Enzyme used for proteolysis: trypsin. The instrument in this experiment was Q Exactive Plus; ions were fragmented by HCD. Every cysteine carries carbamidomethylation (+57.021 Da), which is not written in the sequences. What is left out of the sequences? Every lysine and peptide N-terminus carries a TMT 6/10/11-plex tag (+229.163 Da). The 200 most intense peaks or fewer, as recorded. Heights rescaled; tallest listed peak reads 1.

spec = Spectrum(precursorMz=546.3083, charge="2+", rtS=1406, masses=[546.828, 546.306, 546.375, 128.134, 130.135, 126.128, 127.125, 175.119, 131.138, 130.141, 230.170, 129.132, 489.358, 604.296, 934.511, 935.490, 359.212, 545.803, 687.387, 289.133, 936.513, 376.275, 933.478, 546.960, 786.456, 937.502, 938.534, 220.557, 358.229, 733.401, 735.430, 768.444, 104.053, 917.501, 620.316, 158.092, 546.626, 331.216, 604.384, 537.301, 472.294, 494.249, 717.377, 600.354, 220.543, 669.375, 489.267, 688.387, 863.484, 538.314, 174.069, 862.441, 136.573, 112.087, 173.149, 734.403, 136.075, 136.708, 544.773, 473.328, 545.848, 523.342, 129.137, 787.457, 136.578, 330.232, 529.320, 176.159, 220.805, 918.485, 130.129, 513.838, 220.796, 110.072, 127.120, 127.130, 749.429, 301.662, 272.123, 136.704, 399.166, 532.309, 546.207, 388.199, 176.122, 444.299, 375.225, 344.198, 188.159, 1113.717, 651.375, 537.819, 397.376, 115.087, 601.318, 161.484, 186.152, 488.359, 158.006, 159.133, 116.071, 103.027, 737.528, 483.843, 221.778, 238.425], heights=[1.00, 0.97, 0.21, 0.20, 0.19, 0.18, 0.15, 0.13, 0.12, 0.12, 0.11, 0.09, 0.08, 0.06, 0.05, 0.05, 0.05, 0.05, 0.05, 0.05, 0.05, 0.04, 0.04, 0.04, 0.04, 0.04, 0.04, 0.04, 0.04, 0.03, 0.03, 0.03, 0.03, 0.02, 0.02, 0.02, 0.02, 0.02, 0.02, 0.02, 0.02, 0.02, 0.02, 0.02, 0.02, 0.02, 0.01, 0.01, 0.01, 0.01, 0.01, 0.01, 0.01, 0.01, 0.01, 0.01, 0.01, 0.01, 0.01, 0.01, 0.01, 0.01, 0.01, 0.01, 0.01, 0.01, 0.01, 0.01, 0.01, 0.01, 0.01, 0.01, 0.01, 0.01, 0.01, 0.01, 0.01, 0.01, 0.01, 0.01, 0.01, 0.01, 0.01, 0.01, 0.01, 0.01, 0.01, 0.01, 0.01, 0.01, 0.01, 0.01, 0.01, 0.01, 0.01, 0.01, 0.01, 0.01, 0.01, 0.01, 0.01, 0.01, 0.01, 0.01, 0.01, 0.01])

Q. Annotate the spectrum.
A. {"104.05": "imm. M", "112.09": "imm. R-NH3", "126.13": "tag reporter", "127.12": "tag reporter", "127.13": "tag reporter", "127.13": "tag reporter", "128.13": "tag reporter", "129.13": "tag reporter", "129.14": "tag reporter", "130.13": "tag reporter", "130.14": "tag reporter", "130.14": "tag reporter", "131.14": "tag reporter", "158.09": "y1-NH3+", "175.12": "y1+", "176.12": "y1+ isotope", "230.17": "intact tag", "289.13": "y2-NH3+", "331.22": "a1+", "359.21": "b1+", "388.20": "y3-NH3+", "444.30": "a2+", "472.29": "b2+", "529.32": "b3+", "537.30": "parent-H2O++", "546.31": "parent++", "600.35": "b4+", "620.32": "y6+", "669.38": "b5-H2O+", "687.39": "b5+", "688.39": "b5+ isotope", "733.40": "y7+", "734.40": "y7+ isotope", "768.44": "b6-H2O+", "786.46": "b6+", "787.46": "b6+ isotope", "917.50": "b7+"}

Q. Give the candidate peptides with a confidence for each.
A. EIGASVMR
Conf.: 99%

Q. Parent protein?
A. M20 family metallo-hydrolase (E8L03_03515, A0ABX6NDB2), residues 308 to 315 (other genes whose proteins hold it: 1).

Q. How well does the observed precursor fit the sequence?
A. The expected m/z is 546.3077, making the error +1.2 ppm.